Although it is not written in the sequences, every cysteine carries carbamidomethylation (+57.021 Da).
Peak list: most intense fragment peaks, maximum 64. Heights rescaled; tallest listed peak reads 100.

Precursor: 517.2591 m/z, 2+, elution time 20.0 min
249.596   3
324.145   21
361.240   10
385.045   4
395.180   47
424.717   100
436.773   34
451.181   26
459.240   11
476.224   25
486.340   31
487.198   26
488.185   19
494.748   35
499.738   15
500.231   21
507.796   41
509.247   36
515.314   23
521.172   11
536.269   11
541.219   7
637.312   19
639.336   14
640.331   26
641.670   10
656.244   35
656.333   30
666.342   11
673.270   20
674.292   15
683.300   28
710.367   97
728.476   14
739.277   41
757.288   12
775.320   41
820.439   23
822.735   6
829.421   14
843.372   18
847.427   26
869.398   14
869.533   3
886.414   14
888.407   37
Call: WHAYDTIK (secure, 98%)
Modified residues: none | Molecular formula: C49H68N12O13 | Monoisotopic mass: 1032.5029 Da | Mass error: +0.7 ppm | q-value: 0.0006 | From protein: Succinate dehydrogenase [ubiquinone] flavoprotein subunit, mitochondrial (CHLRE_14g619133v5, A8HP06) | Position in protein: 108-115 | Precursor neutral mass: 1032.504 Da
Assigned peaks: 361.240 (y3); 639.336 (y5); 710.367 (y6); 847.427 (y7); 324.145 (b2); 395.180 (b3); 673.270 (b5); 459.240 (y4-NH3); 829.421 (y7-H2O); 869.398 (b7-H2O); 451.181 (int AYDT)

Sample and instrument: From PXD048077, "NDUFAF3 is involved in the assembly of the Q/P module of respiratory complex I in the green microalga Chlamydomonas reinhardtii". The origin of the sample is Chlamydomonas reinhardtii. Protein digestion was performed with trypsin. Spectra from Q Exactive.